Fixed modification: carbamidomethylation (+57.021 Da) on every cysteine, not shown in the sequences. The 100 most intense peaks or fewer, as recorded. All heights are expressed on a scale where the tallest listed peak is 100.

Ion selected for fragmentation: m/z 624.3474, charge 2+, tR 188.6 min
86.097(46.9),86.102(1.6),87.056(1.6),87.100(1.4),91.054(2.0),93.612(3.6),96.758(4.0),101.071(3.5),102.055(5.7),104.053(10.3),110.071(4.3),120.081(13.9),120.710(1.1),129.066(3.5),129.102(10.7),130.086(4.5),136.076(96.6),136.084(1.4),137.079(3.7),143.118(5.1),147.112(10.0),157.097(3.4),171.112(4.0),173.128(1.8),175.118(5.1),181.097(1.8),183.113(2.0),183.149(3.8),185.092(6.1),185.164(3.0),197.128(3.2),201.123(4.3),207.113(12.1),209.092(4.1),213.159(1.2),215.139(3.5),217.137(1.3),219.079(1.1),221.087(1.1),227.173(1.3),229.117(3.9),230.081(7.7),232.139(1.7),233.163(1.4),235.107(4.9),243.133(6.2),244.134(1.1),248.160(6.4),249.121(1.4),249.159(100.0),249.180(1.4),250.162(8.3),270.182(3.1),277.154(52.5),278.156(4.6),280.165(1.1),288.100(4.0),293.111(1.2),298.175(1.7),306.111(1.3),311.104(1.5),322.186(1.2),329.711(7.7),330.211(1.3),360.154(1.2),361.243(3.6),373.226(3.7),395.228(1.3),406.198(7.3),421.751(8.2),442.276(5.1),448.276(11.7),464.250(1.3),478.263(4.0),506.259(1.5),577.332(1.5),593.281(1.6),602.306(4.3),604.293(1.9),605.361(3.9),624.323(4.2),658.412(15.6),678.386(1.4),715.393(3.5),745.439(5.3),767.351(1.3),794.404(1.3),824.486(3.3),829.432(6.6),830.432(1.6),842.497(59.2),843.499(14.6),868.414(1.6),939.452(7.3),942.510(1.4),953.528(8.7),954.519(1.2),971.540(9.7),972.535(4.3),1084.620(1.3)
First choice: YLEPSPISLTK
Reliability: almost certain
Mods: none
Elemental formula: C58H94N12O18
Calculated monoisotopic mass: 1246.6809 Da
Mass error: -0.5 ppm
Explained intensity: 74%
Bonds covered: 9 of 10
Source protein: Xaa-Pro aminopeptidase 1 (TRIADDRAFT_64367, B3SBN7)
Location: 335-345
Precursor neutral mass: 1246.680 Da
Residues the ladder does not order: P6-I7
Ions assigned:
86.097,imm. L/I
87.100,imm. L/I isotope
102.055,imm. E
129.102,y1-H2O
130.086,y1-NH3
136.076,imm. Y
137.079,imm. Y isotope
147.112,y1
157.097,PS-CO internal
173.128,IS-CO internal
183.113,IS-H2O internal
185.092,PS internal
197.128,LT-H2O internal
201.123,IS internal
215.139,LT internal
243.133,LE internal
244.134,LE internal isotope
248.160,y2
249.159,a2
250.162,a2 isotope
277.154,b2
278.156,b2 isotope
280.165,SPI-H2O internal
298.175,SPI internal
329.711,y6++
330.211,y6++ isotope
361.243,y3
373.226,y7++
395.228,PSPI internal
406.198,b3
421.751,y8++
448.276,y4
658.412,y6
745.439,y7
824.486,y8-H2O
842.497,y8
843.499,y8 isotope
953.528,y9-H2O
954.519,y9-NH3
971.540,y9
1084.620,y10

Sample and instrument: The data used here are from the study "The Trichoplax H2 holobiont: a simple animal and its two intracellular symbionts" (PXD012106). Source species: Trichoplax sp. H2. The sample: material: whole animals. Digestion of the proteins employed trypsin. Mass spectrometer: Q Exactive. Fragmentation method: HCD.